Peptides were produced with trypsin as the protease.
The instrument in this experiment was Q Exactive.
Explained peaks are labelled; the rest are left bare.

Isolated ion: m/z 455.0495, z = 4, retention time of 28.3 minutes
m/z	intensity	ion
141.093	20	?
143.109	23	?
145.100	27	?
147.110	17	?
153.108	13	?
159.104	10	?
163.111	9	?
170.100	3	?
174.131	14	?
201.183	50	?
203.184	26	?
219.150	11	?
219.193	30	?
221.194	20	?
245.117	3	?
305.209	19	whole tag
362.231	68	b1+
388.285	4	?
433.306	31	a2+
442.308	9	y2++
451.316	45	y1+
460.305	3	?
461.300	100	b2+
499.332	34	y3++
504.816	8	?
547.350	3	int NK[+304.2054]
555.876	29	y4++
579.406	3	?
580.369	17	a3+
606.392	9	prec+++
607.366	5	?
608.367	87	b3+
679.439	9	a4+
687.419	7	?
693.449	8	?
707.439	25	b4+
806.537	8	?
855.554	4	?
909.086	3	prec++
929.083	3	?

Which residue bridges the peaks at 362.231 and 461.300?
They sit 99.069 apart, and that matches valine (V) (residue mass 99.068).

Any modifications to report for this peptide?
Yes. To be listed: an iTRAQ 8-plex tag on the N-terminus, an iTRAQ 8-plex tag on K7 and an iTRAQ 8-plex tag on K8.

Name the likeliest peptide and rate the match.
[+304.2054]-GVFVLNK[+304.2054]K[+304.2054] (99%)